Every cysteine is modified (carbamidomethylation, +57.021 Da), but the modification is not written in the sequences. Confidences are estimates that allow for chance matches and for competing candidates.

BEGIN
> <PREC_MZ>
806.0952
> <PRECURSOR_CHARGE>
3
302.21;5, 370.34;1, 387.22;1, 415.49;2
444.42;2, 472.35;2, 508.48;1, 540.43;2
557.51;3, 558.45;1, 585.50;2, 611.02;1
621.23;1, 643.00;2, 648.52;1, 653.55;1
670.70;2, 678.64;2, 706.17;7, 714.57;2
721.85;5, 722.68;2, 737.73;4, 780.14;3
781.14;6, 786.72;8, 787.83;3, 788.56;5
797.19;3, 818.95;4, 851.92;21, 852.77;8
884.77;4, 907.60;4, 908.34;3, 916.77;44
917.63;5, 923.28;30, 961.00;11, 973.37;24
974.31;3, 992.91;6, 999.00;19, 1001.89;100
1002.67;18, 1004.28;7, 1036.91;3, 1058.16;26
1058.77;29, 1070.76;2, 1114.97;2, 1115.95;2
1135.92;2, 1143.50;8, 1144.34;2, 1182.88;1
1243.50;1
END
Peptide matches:
  MGILGIEMESAGLYLNAIHAGKK | 99%
Modified residues: none
Chemical formula: C107H178N28O31S2
Mass error: -0.7 ppm
Intensity explained: 57%
Bond coverage: 8 of 22
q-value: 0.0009
Species: Staphylococcus aureus
Residues the ladder does not order: G2-I3, S10-K23
Peak annotations: 302.21 [b3], 585.50 [b6], 714.57 [b7], 721.85 [y14++], 786.72 [y15++], 851.92 [y16++], 907.60 [y17-H2O++], 916.77 [y17++], 973.37 [y18++], 999.00 [b19-NH3++ or b19-H2O++], 1001.89 [y19++], 1058.16 [y20++], 1143.50 [y22++]

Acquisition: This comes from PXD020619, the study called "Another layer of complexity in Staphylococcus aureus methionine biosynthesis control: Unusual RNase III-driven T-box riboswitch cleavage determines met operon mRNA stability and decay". The sample comes from Staphylococcus aureus subsp. aureus str. Newman. Recorded for this sample: strain: Newman; material: cells; medium: chemically defined medium without methionine; treatment: methionine addition after methionine deprivation; dose: 10 mM methionine. Digestion of the proteins employed trypsin. MS2 resolution: low (0.5 m/z tolerance).